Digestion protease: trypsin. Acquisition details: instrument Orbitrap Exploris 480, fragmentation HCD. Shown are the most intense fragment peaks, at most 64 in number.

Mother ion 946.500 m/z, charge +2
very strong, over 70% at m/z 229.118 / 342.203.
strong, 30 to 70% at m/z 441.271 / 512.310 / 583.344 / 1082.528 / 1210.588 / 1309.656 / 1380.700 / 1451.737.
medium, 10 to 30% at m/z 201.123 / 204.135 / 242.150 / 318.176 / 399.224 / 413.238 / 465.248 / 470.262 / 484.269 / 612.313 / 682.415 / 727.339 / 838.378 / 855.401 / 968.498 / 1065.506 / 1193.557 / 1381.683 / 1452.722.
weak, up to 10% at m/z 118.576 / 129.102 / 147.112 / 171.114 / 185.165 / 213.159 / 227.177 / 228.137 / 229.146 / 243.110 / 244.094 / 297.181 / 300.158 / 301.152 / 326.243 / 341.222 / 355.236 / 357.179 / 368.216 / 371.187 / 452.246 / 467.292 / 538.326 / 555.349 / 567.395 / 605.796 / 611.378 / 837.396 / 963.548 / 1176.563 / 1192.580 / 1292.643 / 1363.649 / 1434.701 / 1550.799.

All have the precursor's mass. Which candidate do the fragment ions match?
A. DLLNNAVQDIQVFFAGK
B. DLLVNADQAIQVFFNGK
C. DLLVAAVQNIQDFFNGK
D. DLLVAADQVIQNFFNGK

DLLVAAVQNIQDFFNGK, labeled C. Totals of matched b and y ions: 5 for A, 10 for B, 21 for C and 14 for D.

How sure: 0.99
Assigned peaks: y1-H2O 129.102; y1 147.112; int(VA) 171.114; int(LV-CO) 185.165; a2 201.123; y2 204.135; int(LV) 213.159; int(LL) 227.177; b2 229.118; int(IQ) 242.150; int(QN) 243.110; int(QD) 244.094; y3-NH3 301.152; y3 318.176; int(LLV) 326.243; int(VAAV) 341.222; b3 342.203; int(LVAA) 355.236; int(IQD) 357.179; b4 441.271; y4 465.248; b5 512.310; a6 555.349; b6 583.344; y10^2 605.796; y5 612.313; b7 682.415; y6 727.339; y7-H2O 837.396; y7-NH3 838.378; y7 855.401; y8 968.498; y9-NH3 1065.506; y9 1082.528; y10-H2O 1192.580; y10-NH3 1193.557; y10 1210.588; y11-NH3 1292.643; y11 1309.656; y12-NH3 1363.649; y12 1380.700; y13-NH3 1434.701; y13 1451.737; y14 1550.799